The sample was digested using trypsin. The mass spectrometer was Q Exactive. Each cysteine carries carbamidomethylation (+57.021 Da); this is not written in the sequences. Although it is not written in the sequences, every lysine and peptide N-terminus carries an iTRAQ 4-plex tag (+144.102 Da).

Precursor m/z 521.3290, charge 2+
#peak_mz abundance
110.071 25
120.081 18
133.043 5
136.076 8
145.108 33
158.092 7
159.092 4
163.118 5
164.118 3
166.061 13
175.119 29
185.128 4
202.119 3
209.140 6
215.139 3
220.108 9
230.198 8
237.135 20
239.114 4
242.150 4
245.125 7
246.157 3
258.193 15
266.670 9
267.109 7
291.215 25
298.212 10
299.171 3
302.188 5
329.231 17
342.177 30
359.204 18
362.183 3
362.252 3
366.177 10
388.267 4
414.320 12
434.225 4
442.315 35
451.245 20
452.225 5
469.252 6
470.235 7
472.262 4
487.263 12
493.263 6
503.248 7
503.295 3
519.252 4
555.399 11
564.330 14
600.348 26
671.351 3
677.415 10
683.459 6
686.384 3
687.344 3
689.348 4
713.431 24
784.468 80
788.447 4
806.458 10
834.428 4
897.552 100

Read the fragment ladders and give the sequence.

Converting the precursor at m/z 521.3290 (2+) to neutral mass gives 1040.643 Da.

For the y series, read from the C-terminus and start from water plus a proton (19.018):
y1 175.119: +156.101 = R
y3 359.204: +184.085 = tentatively P + S, order unknown
y4 487.263: +128.059 = Q
y5 600.348: +113.085 = L/I
y6 713.431: +113.083 = L/I
y7 784.468: +71.037 = A
MH+ - last y ion: 257.18 = L/I with the terminal +144.10

b ladder from the N-terminus, baseline proton = 1.007:
b1 258.193: +257.186 = L/I with the terminal +144.10
b2 329.231: +71.038 = A
b3 442.315: +113.084 = L/I
b4 555.399: +113.084 = L/I
b5 683.459: +128.060 = Q
From the last b ion to the whole peptide (MH+, less water): 340.18 = an unassigned stretch

So far the sequence reads LALLQ(184.085 Da)R, with masses in place of the unread parts. L stands for leucine or isoleucine, which have the same mass.

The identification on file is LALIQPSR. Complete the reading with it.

PS accounts for the 184.085 gap (calc. 184.085).
Its calculated mass is 1040.646 Da, and the precursor gives 1040.643.

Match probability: 0.99
Matched peaks:
145.108: tag ion
158.092: y1-NH3
175.119: y1
185.128: internal-AL
230.198: a1
242.150: internal-IQ
245.125: y2-NH3
258.193: b1
298.212: internal-ALI
329.231: b2
342.177: y3-NH3
359.204: y3
414.320: a3
442.315: b3
469.252: y4-H2O
470.235: y4-NH3
487.263: y4
555.399: b4
600.348: y5
683.459: b5
713.431: y6
784.468: y7